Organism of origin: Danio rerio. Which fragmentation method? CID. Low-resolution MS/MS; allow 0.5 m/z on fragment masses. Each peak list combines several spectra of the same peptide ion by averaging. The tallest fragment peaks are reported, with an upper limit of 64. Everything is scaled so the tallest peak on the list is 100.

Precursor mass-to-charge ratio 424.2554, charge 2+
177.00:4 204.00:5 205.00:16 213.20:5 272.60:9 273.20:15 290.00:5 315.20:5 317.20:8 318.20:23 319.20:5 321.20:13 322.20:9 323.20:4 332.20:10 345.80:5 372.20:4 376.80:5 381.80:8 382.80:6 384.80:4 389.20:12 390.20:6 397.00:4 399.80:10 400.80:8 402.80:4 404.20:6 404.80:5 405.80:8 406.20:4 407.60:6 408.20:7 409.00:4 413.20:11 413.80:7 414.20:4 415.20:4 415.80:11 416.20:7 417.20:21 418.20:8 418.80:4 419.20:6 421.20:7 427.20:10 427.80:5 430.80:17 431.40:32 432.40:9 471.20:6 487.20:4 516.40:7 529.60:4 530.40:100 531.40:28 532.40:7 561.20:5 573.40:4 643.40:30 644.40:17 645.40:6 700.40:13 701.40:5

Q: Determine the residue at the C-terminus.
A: That is lysine (K).

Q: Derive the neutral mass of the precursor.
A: By the relation M = (m/z − 1.00728) × 2, M is 846.496 Da.

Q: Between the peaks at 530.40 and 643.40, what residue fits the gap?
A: The distance between the peaks is 113.00, which fits the residue mass of leucine or isoleucine (L/I), 113.08.

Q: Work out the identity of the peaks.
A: y3 (332.20); y4 (431.40); y5 (530.40); y6 (643.40); y7 (700.40); b2 (205.00); b3 (318.20); b4 (417.20); b5 (516.40); b6 (644.40); b7 (701.40); y3-NH3 (315.20); y4-H2O (413.20); a2 (177.00); b4 13C (418.20); y4 13C (432.40); y5 13C (531.40); b6 13C (645.40)

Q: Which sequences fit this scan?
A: FGIVVQGK
Chance of being right: 0.99

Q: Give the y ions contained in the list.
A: y3, y4, y5, y6 and y7.

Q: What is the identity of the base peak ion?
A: The peak at m/z 530.40 comes from y5, that is, the last 5 residues (VVQGK), charge 1+.

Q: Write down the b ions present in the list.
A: b2, b3, b4, b5, b6 and b7.

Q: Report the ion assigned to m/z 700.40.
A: At m/z 700.40 the ion is y7, which denotes the last 7 residues (GIVVQGK), charge 1+.